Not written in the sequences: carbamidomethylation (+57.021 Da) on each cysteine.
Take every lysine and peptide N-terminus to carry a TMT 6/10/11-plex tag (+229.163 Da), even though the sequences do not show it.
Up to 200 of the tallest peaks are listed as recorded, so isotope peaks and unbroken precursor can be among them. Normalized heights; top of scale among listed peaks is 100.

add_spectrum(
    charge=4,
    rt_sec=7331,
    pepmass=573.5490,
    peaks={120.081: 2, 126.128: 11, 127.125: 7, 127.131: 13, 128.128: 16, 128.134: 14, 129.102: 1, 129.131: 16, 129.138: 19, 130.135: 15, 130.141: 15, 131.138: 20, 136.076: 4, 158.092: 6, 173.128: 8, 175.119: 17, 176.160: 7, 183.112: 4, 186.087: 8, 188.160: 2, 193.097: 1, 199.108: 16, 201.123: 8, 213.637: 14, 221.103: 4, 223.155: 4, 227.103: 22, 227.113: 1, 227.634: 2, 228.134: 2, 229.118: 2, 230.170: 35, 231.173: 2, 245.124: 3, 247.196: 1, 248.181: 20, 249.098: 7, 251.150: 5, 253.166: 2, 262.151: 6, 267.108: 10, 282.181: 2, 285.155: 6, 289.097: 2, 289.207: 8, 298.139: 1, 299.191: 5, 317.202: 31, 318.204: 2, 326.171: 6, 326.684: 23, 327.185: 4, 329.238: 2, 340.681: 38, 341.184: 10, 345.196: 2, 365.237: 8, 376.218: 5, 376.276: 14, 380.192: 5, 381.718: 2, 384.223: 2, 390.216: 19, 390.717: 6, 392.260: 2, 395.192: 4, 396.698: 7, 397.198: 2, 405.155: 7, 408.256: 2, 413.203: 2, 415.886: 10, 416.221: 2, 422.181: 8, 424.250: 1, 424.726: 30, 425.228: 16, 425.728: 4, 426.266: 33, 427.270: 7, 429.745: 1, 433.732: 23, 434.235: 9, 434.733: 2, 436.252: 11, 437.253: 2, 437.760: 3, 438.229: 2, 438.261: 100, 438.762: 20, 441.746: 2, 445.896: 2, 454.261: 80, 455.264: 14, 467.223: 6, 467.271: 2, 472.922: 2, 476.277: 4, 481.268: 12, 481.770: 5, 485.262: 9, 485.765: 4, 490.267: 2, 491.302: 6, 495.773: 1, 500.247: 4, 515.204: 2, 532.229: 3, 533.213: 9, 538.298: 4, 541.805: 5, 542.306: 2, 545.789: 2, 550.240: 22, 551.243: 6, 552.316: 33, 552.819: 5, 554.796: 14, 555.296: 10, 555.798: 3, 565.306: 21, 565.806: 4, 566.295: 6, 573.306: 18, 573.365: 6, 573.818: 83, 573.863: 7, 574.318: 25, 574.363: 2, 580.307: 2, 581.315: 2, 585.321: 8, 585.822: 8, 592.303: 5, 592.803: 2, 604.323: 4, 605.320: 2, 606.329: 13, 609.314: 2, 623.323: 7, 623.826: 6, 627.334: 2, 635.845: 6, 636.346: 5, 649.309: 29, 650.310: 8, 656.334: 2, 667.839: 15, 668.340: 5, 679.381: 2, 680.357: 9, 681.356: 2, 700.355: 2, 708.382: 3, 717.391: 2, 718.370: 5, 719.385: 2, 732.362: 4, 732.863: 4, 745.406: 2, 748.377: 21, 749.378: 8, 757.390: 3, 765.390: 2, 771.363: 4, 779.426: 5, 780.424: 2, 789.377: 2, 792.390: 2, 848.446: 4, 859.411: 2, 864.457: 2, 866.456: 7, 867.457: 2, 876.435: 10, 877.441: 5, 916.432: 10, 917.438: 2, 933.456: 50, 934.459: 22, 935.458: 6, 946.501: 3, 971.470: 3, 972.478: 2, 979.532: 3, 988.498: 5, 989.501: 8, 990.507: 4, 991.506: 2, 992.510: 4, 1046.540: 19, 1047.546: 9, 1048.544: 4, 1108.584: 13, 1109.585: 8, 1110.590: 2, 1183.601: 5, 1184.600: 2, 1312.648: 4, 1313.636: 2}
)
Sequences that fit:
  SHPEVSIEHLGQVVQCSR, probability 99%
Molecular formula: C94[13C]4H160N29[15N]O31S
Calculated monoisotopic mass: 2290.1691 Da
Precursor mass error: -1.0 ppm
Share of listed intensity explained: 61%
Cleavages seen: 16 of 17
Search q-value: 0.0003
Species: Homo sapiens
Neutral mass: 2290.167 Da
Assignments: [(454.26, "b2"), (933.46, "y8"), (340.68, "b4(2+)"), (230.17, "whole tag"), (426.27, "a2"), (317.20, "b1"), (424.73, "b6-18(2+)"), (649.31, "y5"), (433.73, "b6(2+)"), (550.24, "y4"), (934.46, "y8 isotope"), (227.10, "int. PE"), (748.38, "y6"), (131.14, "reporter"), (1046.54, "y9"), (129.14, "reporter"), (390.22, "b5(2+)"), (175.12, "y1"), (129.13, "reporter"), (199.11, "int. PE-28"), (128.13, "reporter"), (425.23, "b6-18(2+) isotope"), (130.14, "reporter"), (130.14, "reporter"), (128.13, "reporter"), (455.26, "int. QVVQ"), (554.80, "b8(2+)"), (1108.58, "b8"), (127.13, "reporter"), (481.27, "b7-18(2+)"), (436.25, "b2-18"), (126.13, "reporter"), (916.43, "y8-17"), (415.89, "b9(3+)"), (341.18, "b4(2+) isotope"), (555.30, "b8(2+) isotope"), (876.44, "y7"), (267.11, "y4-17(2+)"), (1047.55, "y9 isotope"), (434.24, "b6(2+) isotope"), (533.21, "y4-17"), (680.36, "b4"), (201.12, "int. SI"), (186.09, "int. GQ"), (650.31, "y5 isotope"), (1109.59, "b8 isotope"), (173.13, "int. SI-28"), (422.18, "y3"), (749.38, "y6 isotope"), (289.21, "a1"), (623.32, "b9(2+)"), (405.16, "y3-17"), (127.13, "reporter"), (866.46, "b6"), (427.27, "a2 isotope"), (935.46, "y8 2nd isotope"), (158.09, "y1-17"), (285.16, "int. GQV"), (467.22, "int. SIEH"), (326.17, "int. PEV"), (262.15, "y2"), (623.83, "b9(2+) isotope"), (551.24, "y4 isotope"), (390.72, "b5(2+) isotope"), (481.77, "b7-18(2+) isotope"), (592.30, "y10(2+)"), (1183.60, "y10"), (877.44, "y7 isotope"), (779.43, "b5"), (251.15, "int. HL"), (380.19, "int. IEH"), (1048.54, "y9 2nd isotope"), (848.45, "b6-18"), (1312.65, "y11"), (223.16, "int. HL-28"), (183.11, "int. SI-18"), (425.73, "b6-18(2+) 2nd isotope"), (708.38, "b11(2+)"), (532.23, "y4-18"), (555.80, "b8(2+) 2nd isotope"), (245.12, "y2-17"), (979.53, "b7"), (867.46, "b6 isotope"), (231.17, "whole tag isotope"), (681.36, "b4 isotope"), (592.80, "y10(2+) isotope"), (437.25, "b2-18 isotope"), (416.22, "b9(3+) isotope"), (545.79, "b8-18(2+)"), (318.20, "b1 isotope"), (780.42, "b5 isotope"), (1184.60, "y10 isotope"), (859.41, "y7-17"), (227.63, "b2(2+)"), (917.44, "y8-17 isotope"), (434.73, "b6(2+) 2nd isotope"), (229.12, "int. EV"), (413.20, "int. PEVS"), (384.22, "int. GQVV"), (289.10, "int. QC"), (228.13, "int. QV"), (1110.59, "b8 2nd isotope")]

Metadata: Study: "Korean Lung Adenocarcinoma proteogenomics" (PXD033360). Taxon: Homo sapiens. Recorded for this sample: material: lung tissue; clinical group: never-smoker lung adenocarcinoma without EGFR or ALK alteration; extract: tryptic peptides, high-pH reversed-phase fraction, global proteome; fraction: 12. Cleaved with trypsin. Mass spectrometer: Q Exactive. Fragmentation method: HCD.